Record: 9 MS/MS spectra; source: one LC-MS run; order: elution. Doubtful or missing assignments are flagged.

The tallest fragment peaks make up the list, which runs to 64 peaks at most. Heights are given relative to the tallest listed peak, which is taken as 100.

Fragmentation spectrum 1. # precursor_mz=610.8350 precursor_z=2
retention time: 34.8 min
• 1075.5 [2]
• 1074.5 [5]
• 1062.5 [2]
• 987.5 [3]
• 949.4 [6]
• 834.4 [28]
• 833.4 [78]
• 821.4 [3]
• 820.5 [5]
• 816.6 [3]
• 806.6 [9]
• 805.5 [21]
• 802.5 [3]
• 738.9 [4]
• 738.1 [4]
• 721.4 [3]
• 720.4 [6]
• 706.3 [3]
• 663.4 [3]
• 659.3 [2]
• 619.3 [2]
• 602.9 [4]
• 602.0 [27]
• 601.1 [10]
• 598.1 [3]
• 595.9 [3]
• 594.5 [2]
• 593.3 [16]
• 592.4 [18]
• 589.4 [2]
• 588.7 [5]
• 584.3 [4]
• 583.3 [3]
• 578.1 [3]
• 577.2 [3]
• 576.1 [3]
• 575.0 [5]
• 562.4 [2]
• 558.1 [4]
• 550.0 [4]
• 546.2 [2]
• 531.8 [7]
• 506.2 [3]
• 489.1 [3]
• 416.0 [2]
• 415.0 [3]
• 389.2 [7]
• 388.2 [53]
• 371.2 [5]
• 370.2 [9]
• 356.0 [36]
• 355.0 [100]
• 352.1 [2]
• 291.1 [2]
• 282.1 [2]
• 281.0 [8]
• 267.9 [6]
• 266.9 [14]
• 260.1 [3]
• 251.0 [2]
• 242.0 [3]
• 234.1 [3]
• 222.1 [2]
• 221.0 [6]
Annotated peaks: y2 234.1 | y3 291.1 | y4 388.2 | y7 659.3 | b4 562.4 | b5 663.4 | b6 720.4 | b7 833.4 | b9 987.5 | b10 1074.5 | y4-H2O 370.2 | a7 805.5 | parent-H2O++ 602.0 | y4 13C 389.2 | b6 13C 721.4 | b7 13C 834.4 | b10 13C 1075.5
First choice: REYITGIPGSK (very high)
Mods: none
Chemical formula: C54H89N15O17
Matched intensity: 42%
Species: Haloferax volcanii
Measured neutral mass: 1219.655 Da

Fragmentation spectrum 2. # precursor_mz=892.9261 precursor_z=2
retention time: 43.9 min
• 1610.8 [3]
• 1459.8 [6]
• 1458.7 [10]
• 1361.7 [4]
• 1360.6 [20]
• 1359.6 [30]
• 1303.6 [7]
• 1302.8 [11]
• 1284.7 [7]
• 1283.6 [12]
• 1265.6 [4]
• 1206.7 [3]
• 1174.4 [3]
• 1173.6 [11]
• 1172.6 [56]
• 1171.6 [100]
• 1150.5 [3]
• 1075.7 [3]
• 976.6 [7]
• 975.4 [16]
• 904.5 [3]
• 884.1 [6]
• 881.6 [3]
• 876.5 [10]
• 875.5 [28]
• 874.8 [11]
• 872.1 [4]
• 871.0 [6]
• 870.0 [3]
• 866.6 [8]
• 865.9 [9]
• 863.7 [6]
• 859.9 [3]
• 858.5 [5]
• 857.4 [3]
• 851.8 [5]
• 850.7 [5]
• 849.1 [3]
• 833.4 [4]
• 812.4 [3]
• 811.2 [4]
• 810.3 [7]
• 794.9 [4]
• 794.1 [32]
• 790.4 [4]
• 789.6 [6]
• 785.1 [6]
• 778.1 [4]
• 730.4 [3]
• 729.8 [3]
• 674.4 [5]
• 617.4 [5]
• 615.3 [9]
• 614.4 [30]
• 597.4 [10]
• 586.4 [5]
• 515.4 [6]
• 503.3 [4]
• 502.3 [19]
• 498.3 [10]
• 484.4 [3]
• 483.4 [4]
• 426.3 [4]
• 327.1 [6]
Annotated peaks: y4 502.3 | y5 617.4 | y6 674.4 | y8 904.5 | y9 975.4 | y11 1171.6 | y12 1302.8 | y13 1359.6 | y14 1458.7 | y14++ 729.8 | y15++ 794.1 | b3 327.1 | b4 426.3 | b5 483.4 | b6 614.4 | b9 881.6 | b13 1283.6 | b16 1610.8 | b6-NH3 597.4 | b12-H2O 1150.5 | b13-H2O 1265.6 | parent-H2O++ 884.1 | y4 13C 503.3 | b6 13C 615.3 | y9 13C 976.6 | y11 13C 1172.6 | y13 13C 1360.6 | y14 13C 1459.8
First choice: VVQVGMPVADDGDPETR (very high)
Mods: none
Chemical formula: C74H121N21O28S
Matched intensity: 66%
Species: Haloferax volcanii
Measured neutral mass: 1783.838 Da

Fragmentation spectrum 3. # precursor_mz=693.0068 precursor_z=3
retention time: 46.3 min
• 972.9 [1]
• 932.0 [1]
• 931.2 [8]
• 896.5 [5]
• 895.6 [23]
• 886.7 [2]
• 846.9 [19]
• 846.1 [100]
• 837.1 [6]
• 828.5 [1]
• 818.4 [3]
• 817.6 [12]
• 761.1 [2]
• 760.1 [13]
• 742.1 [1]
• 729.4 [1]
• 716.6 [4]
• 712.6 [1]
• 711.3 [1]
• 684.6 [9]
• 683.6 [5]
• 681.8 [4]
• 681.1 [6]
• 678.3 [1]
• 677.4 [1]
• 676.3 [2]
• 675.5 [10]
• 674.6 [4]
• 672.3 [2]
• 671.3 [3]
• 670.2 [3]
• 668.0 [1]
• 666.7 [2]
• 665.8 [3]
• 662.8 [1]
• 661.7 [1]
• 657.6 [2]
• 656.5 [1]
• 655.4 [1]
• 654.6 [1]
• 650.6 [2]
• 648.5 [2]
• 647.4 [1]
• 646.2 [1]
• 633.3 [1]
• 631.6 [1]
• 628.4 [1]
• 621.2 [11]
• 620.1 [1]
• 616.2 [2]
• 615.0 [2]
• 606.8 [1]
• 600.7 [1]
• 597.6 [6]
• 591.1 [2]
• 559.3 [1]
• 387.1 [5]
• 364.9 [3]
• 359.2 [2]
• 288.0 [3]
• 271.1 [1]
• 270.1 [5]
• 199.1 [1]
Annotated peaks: y13++ 716.6 | y14++ 760.1 | y15++ 817.6 | y16++ 846.1 | y17++ 895.6 | y17+++ 597.6 | y18++ 931.2 | y18+++ 621.2 | b3 288.0 | b4 387.1 | b3-H2O 270.1
First choice: DTAVGDSTDDQTAALAELRK (very high)
Mods: none
Chemical formula: C84H141N25O36
Matched intensity: 58%
Measured neutral mass: 2075.999 Da

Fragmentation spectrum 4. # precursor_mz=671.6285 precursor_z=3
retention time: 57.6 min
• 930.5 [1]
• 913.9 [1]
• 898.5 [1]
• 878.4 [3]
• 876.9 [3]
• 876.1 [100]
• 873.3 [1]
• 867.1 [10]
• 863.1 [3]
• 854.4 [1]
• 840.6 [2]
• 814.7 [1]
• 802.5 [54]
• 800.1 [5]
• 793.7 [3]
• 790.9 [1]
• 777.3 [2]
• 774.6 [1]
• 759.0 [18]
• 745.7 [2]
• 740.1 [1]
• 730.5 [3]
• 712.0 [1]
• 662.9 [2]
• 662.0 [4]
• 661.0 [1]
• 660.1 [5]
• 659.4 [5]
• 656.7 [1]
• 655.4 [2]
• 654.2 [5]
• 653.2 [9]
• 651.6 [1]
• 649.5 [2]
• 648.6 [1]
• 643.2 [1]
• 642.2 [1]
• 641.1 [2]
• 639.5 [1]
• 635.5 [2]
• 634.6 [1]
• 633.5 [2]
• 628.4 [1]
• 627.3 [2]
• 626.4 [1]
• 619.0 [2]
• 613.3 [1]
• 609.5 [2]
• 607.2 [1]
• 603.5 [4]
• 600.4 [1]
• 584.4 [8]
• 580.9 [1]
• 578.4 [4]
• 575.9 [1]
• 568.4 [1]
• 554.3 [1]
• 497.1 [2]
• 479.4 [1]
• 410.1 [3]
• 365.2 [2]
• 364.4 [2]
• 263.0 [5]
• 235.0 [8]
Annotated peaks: y7 777.3 | y8 878.4 | y13++ 730.5 | y14++ 759.0 | y15++ 802.5 | y16++ 876.1 | y16+++ 584.4 | b2 263.0 | b3 410.1 | b4 497.1 | a2 235.0 | y16-H2O++ or b8-H2O 867.1
First choice: DFFSGDTDHITGSDLEEK (high)
Mods: none
Chemical formula: C86H125N21O35
Matched intensity: 67%
Species: Haloferax volcanii
Measured neutral mass: 2011.864 Da

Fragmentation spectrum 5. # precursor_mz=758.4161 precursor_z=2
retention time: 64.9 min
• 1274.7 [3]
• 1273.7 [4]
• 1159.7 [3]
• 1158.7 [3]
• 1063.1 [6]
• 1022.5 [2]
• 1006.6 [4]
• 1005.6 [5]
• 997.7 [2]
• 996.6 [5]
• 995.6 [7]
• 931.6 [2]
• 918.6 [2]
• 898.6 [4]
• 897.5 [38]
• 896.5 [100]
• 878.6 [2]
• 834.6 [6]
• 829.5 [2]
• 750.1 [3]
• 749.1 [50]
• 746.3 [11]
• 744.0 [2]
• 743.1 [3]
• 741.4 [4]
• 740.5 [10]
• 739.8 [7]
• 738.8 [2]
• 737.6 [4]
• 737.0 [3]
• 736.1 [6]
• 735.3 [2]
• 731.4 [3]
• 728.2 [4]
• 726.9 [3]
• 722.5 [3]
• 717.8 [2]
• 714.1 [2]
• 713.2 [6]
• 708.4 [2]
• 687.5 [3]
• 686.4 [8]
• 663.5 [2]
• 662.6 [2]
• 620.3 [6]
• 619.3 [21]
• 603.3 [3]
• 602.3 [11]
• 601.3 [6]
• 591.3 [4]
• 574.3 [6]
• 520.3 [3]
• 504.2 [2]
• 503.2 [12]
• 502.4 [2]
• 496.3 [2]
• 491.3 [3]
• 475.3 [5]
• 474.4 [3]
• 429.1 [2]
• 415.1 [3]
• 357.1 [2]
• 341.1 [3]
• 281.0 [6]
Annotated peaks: no ion series assigned
First choice: unassigned
Measured neutral mass: 1514.818 Da

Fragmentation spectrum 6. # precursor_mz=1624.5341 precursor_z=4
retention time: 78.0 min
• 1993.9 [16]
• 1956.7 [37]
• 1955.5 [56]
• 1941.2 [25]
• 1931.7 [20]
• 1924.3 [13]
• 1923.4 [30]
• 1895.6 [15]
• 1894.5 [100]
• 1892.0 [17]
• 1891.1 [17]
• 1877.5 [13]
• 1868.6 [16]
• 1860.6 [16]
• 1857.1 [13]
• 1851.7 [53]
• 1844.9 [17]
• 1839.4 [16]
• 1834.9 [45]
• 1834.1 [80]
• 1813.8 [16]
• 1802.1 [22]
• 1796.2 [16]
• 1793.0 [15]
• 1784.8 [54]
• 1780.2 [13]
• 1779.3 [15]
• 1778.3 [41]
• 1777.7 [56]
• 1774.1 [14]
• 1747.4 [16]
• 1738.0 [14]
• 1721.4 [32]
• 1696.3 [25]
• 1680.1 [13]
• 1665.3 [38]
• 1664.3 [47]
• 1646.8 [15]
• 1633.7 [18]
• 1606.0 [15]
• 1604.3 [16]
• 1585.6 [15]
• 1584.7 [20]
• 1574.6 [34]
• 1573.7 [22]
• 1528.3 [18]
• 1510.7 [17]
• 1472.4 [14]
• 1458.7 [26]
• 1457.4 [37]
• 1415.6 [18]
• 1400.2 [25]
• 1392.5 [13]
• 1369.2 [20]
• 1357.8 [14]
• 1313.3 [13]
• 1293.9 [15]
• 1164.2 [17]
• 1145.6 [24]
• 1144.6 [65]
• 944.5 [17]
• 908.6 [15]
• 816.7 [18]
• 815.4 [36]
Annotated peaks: no ion series assigned
First choice: no peptide assigned
Measured neutral mass: 6494.107 Da

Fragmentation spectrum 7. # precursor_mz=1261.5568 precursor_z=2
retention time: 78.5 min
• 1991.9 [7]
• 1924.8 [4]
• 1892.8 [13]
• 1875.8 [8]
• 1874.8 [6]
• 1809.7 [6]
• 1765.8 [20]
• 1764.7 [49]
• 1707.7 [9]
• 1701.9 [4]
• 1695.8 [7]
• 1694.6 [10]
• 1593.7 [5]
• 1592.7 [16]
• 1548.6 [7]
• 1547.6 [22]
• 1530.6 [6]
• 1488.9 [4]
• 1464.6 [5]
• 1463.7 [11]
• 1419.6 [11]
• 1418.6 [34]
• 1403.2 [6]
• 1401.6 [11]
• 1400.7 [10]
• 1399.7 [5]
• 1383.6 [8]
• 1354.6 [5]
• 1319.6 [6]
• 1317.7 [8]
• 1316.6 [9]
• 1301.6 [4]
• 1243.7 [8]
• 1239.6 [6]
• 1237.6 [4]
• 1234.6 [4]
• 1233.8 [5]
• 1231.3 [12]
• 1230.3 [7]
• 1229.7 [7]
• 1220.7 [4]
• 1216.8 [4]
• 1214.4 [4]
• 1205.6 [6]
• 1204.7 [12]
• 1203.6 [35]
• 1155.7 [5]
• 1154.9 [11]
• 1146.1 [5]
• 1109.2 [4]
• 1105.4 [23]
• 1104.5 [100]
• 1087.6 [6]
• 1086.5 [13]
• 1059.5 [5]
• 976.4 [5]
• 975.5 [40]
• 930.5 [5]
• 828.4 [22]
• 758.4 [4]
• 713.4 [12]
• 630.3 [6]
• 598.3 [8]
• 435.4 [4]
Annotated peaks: y3 435.4 | y4 598.3 | y5 713.4 | y6 828.4 | y7 975.5 | y8 1104.5 | y9 1203.6 | y10 1316.6 | y11 1463.7 | y12 1592.7 | y13 1707.7 | y14 1764.7 | y15 1892.8 | y16 1991.9 | y19++ 1154.9 | b6 630.3 | b7 758.4 | b9 930.5 | b10 1059.5 | b12 1319.6 | b13 1418.6 | b14 1547.6 | b15 1694.6 | b16 1809.7 | b17 1924.8 | y8-H2O 1086.5 | y15-H2O 1874.8 | y15-NH3 1875.8 | y19-H2O++ 1146.1 | b12-H2O 1301.6 | b13-H2O 1400.7 | b13-NH3 1401.6 | b14-NH3 1530.6 | y7 13C 976.4 | y8-H2O 13C 1087.6 | y8 13C 1105.4 | y10 13C 1317.7 | b13 13C 1419.6 | y11 13C 1464.6 | b14 13C 1548.6 | y12 13C 1593.7 | b15 13C 1695.8 | y14 13C 1765.8
First choice: NVSDDVQGDEM[+15.9949]LVEFDDYFLR (very high)
Mods: oxidation on M11
Chemical formula: C109H160N26O41S
Matched intensity: 83%
Measured neutral mass: 2521.099 Da

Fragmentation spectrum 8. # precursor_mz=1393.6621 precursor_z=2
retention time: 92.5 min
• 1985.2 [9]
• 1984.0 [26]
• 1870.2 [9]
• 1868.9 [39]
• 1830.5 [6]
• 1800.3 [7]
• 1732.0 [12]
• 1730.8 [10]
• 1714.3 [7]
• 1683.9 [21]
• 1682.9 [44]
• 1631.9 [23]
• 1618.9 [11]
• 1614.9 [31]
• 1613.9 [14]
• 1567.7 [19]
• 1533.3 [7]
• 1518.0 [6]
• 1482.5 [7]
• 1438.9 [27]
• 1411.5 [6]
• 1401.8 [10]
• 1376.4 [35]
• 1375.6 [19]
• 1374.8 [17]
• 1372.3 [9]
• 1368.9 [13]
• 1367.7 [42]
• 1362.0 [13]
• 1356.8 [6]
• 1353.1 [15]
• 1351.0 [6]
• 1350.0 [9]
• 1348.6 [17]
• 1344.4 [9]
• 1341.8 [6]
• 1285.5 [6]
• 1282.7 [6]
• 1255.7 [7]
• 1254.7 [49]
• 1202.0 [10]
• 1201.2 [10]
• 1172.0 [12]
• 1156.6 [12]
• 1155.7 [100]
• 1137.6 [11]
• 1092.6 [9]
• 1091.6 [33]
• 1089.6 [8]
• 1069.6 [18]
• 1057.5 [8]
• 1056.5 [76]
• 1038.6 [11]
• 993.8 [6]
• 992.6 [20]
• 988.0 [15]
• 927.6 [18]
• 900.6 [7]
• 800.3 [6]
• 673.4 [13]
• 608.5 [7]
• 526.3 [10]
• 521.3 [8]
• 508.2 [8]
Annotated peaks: y4 521.3 | y5 608.5 | y8 927.6 | y9 1056.5 | y10 1155.7 | y11 1254.7 | y12 1367.7 | y13 1438.9 | y14 1567.7 | y15 1682.9 | y17 1868.9 | y18 1984.0 | y18++ 992.6 | b12 1348.6 | b15 1631.9 | b16 1730.8 | y9-H2O 1038.6 | y10-H2O 1137.6 | b5-NH3 526.3 | b6-NH3 673.4 | b8-H2O 900.6 | b13-H2O 1401.8 | b15-H2O 1613.9 | b15-NH3 1614.9 | y9 13C 1057.5 | y10 13C 1156.6 | y11 13C 1255.7 | y15 13C 1683.9 | b16 13C 1732.0
First choice: QEVADFLDSVDEALVVEM[+15.9949]TASAQFR (very high)
Mods: oxidation on M18
Chemical formula: C120H188N30O44S
Matched intensity: 64%
Species: Haloferax volcanii
Measured neutral mass: 2785.310 Da

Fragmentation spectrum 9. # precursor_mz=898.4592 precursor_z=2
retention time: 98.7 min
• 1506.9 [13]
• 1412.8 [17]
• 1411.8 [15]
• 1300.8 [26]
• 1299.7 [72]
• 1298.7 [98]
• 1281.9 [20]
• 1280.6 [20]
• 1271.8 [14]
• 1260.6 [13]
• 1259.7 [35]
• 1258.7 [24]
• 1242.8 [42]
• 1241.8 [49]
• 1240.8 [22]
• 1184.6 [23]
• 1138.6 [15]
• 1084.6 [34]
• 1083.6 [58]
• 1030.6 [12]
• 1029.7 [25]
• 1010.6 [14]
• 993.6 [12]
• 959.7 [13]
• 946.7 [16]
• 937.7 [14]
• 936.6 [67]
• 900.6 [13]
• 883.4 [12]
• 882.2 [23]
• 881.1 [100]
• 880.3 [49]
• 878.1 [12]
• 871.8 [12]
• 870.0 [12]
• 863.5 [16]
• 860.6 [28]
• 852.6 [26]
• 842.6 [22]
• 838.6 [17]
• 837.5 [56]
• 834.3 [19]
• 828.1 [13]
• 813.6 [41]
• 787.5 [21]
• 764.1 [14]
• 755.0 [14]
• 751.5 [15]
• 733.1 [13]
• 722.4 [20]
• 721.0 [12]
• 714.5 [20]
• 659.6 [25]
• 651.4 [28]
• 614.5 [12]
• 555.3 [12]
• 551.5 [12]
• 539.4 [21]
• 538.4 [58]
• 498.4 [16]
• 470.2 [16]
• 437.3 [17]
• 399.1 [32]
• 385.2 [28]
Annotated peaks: y3 437.3 | y4 538.4 | y5 651.4 | y6 722.4 | y7 837.5 | y8 936.6 | y9 1083.6 | y10 1184.6 | y11 1241.8 | y12 1298.7 | y13 1411.8 | y14++ 764.1 | y15++ 813.6 | b4 385.2 | b5 498.4 | b6 555.3 | b9 860.6 | b10 959.7 | b13 1258.7 | b15 1506.9 | b9-H2O 842.6 | b13-H2O 1240.8 | y4 13C 539.4 | y7 13C 838.6 | y8 13C 937.7 | y9 13C 1084.6 | y11 13C 1242.8 | y12 13C 1299.7 | y13 13C 1412.8
First choice: VAVDIGGTFVDAITFDR (high)
Mods: none
Chemical formula: C81H126N20O26
Matched intensity: 57%
Species: Haloferax volcanii
Measured neutral mass: 1794.904 Da

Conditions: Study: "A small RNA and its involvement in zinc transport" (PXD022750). Organism(s): Haloferax volcanii. Sample conditions: strain: H66; genotype: wild type; material: cells; extract: cytosolic fraction; medium: Hv-Ca medium with uracil; time: exponential phase (OD650 0.6-0.74). Cleavage enzyme: trypsin. The mass spectrometer used was LTQ Orbitrap Velos, with CID as the fragmentation method. The fragment scans are low resolution (about ±0.5 m/z).